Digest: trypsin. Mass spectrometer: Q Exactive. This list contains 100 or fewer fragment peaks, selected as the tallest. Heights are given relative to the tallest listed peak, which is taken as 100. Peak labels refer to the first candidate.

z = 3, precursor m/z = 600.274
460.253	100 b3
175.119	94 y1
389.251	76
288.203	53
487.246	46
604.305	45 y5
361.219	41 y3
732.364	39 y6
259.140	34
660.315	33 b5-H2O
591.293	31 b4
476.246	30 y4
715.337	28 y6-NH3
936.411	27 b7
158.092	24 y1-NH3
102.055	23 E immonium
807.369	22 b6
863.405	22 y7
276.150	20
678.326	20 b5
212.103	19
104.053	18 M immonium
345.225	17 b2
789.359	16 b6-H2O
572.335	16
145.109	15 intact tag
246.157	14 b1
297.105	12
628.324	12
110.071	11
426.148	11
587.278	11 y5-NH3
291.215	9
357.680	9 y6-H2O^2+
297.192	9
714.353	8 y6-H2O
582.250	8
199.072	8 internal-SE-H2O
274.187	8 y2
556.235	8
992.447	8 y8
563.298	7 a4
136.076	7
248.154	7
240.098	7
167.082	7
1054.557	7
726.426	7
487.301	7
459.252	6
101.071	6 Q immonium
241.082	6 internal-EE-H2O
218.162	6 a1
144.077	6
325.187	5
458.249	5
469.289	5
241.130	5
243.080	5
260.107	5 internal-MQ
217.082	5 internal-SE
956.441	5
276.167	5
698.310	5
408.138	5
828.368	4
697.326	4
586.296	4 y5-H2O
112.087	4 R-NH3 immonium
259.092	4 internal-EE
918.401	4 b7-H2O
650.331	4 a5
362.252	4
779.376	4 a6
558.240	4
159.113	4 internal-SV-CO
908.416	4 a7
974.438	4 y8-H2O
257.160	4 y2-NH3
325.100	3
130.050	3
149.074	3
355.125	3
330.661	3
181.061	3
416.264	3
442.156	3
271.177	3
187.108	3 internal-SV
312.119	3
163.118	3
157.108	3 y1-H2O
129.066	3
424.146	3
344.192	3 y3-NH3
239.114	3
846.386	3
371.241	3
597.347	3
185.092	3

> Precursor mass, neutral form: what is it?
With 1.00728 as the proton mass, (m/z − 1.00728) × 3 = 1797.800 Da.

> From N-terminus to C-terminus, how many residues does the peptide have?
14 amino acid residues.

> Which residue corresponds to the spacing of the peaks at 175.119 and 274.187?
They sit 99.068 apart, and that matches valine (V) (residue mass 99.068).

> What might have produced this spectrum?
(+144.10)-TVDMSEEMQQDSVR - 99%

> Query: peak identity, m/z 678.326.
That's b5 at m/z 678.326, in other words the first 5 residues (TVDMS), charge 1+.

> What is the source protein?
Dynein light chain (BC048507, Q80ZS7), residues 10 to 23.